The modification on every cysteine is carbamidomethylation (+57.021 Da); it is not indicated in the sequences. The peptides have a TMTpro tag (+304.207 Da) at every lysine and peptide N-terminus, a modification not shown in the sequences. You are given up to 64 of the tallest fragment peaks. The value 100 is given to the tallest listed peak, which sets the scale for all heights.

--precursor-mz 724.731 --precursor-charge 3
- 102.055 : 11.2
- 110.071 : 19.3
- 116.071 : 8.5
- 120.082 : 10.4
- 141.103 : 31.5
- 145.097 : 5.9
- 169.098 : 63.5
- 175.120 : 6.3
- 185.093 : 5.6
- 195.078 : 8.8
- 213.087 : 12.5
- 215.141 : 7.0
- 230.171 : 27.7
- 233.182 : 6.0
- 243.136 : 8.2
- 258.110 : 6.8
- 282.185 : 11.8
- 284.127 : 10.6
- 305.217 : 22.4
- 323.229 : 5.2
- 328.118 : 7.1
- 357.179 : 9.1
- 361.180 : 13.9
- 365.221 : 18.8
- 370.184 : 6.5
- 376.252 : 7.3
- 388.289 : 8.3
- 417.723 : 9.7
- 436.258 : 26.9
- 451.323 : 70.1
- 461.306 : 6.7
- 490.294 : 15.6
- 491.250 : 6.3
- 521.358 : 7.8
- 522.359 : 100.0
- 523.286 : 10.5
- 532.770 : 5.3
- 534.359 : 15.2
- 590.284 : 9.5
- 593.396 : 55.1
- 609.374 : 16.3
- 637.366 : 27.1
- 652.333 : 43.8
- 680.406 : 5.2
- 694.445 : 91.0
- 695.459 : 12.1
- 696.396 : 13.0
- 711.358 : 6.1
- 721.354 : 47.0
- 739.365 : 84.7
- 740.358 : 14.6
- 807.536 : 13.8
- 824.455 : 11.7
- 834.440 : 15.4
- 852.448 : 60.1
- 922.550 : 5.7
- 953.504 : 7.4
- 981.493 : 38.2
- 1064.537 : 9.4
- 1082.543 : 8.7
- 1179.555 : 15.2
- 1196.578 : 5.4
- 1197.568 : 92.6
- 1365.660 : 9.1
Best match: MSESLETDPAITAAK 99%
Modified residues: only the fixed ones; Formula: C81[13C]14H160N18[15N]4O32S; Theoretical neutral mass: 2171.1641 Da; Matched intensity: 74%; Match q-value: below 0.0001; Observed mass: 2171.171 Da; Order taken from the database: P9-A10
Interpreted peaks: 102.055 -> Imm-E, 141.103 -> int(PA-CO), 169.098 -> int(PA), 185.093 -> int(DP-CO), 213.087 -> int(DP), 215.141 -> int(IT), 243.136 -> int(LE), 282.185 -> int(PAI), 284.127 -> int(DPA), 305.217 -> tag ion, 436.258 -> b1, 451.323 -> y1, 522.359 -> y2, 523.286 -> b2, 593.396 -> y3, 652.333 -> b3, 694.445 -> y4, 721.354 -> b4-H2O, 739.365 -> b4, 807.536 -> y5, 824.455 -> a5, 834.440 -> b5-H2O, 852.448 -> b5, 953.504 -> a6, 981.493 -> b6, 1064.537 -> b7-H2O, 1082.543 -> b7, 1179.555 -> b8-H2O, 1197.568 -> b8, 1365.660 -> b10

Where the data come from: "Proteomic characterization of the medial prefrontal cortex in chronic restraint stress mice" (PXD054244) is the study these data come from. The sample was obtained from Mus musculus. Chronic restraint stress was used to model depression in mice, and proteins of the medial prefrontal cortex were compared between stressed and control mice by TMT-labelled quantitative proteomics. Differential proteins were analysed for functional enrichment, pointing to synaptic function, autophagy and Wnt2b/beta-catenin signalling. Peptides were produced with trypsin as the protease. Instrument used: Orbitrap Fusion Lumos.